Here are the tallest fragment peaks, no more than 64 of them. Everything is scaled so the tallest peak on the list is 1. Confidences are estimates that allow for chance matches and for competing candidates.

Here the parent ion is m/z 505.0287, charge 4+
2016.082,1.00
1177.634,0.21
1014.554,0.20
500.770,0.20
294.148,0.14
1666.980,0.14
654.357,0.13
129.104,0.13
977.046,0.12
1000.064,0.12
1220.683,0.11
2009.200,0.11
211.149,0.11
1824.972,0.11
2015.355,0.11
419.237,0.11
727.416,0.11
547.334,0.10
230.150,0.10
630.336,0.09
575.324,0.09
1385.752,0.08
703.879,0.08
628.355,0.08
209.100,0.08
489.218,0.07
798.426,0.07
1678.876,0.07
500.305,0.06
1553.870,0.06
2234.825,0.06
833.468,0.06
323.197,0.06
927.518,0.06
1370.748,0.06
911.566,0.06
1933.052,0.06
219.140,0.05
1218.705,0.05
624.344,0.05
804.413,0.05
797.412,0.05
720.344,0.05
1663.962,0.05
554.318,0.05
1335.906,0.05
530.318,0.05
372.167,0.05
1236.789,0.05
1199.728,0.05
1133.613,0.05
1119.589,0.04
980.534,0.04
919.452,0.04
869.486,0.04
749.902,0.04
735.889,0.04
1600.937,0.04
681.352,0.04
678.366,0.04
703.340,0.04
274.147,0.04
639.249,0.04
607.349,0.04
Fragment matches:
m/z 129.104: y1-H2O
m/z 230.150: y2-CH4SO
m/z 294.148: y2
m/z 372.167: internal AHY
m/z 500.770: parent-NH3 4+
m/z 530.318: b5-NH3
m/z 547.334: b5
m/z 575.324: b16 3+
m/z 624.344: b17 3+
m/z 630.336: y17 3+
m/z 654.357: y12 2+
m/z 735.889: y13 2+
m/z 804.413: y14 2+
m/z 980.534: b9-NH3
m/z 1133.613: y10
m/z 1220.683: y11
m/z 1678.876: y15
First choice: KPLAHYSSLVRVLGSDM(ox)K (firm)
Monoisotopic mass: 2016.0826 Da | Backbone bonds with an ion: 9 of 17 | Protein match: Next to BRCA1 gene 1 protein (NBR1, Q14596) | Precursor neutral mass: 2016.086 Da | Order not fixed by the main ion series: P2-L3, L9-D16

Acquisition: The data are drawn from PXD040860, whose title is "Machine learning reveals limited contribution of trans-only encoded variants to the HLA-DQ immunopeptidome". Sample source (organism): Homo sapiens. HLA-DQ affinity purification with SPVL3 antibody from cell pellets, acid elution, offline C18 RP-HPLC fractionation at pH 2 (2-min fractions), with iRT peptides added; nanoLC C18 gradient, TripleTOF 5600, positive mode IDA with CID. Recorded for this sample: run type: fraction series; strain: IHW09043; material: HLA-homozygous B lymphoblastoid cells; medium: RPMI with 15% fetal bovine serum and sodium pyruvate; extract: HLA-DQ-bound peptides (SPVL3 antibody affinity eluate); fraction: RP-HPLC fraction 22. Protease: none. Instrument for these spectra: TripleTOF 5600.